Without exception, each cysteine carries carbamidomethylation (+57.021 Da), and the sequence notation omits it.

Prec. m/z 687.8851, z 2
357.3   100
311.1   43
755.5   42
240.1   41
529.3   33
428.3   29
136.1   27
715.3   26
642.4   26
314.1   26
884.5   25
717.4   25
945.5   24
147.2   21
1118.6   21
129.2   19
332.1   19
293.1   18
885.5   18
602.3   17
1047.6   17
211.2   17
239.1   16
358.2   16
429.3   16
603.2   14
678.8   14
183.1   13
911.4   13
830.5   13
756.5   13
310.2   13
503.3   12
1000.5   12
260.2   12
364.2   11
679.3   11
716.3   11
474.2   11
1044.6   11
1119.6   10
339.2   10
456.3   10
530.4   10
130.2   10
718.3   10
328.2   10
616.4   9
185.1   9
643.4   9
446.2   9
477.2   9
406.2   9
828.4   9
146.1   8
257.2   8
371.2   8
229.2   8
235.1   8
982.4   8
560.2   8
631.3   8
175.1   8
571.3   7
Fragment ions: 357.3 is y3; 311.1 is b3-NH3; 755.5 is y7; 240.1 is b2-NH3; 529.3 is y5; 428.3 is y4; 136.1 is Y immonium; 715.3 is b6-H2O; 642.4 is y6; 884.5 is y8; 147.2 is y1; 1118.6 is y10; 885.5 is y8+i; 602.3 is b5-H2O; 1047.6 is y9; 239.1 is b2-H2O; 358.2 is y3+i; 678.8 is precursor-H2O²⁺; 756.5 is y7+i; 310.2 is b3-H2O; 1000.5 is b9-H2O; 260.2 is y2; 474.2 is b4-NH3; 1119.6 is y10+i; 339.2 is y3-H2O; 530.4 is y5+i; 328.2 is b3; 643.4 is y6+i; 828.4 is b7-H2O; 257.2 is b2; 229.2 is a2; 560.2 is y10²⁺
Sequence: QQAYELITAPLK (99%)
Elemental formula: C63H103N15O19 | Theoretical neutral mass: 1373.7555 Da | Mass error: +0.1 ppm | Matched intensity: 63% | Cleavages seen: 10 of 11 | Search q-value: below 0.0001 | Taxon: Trichodesmium erythraeum | Observed mass: 1373.756 Da

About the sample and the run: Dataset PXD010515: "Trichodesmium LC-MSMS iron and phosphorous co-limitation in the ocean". The analysed material came from Trichodesmium erythraeum IMS101. Conditions of this sample: strain: IMS101. Digest: trypsin. The mass spectrometer used for acquisition was Orbitrap Fusion. Fragments were measured at unit resolution, so match them within 0.5 m/z.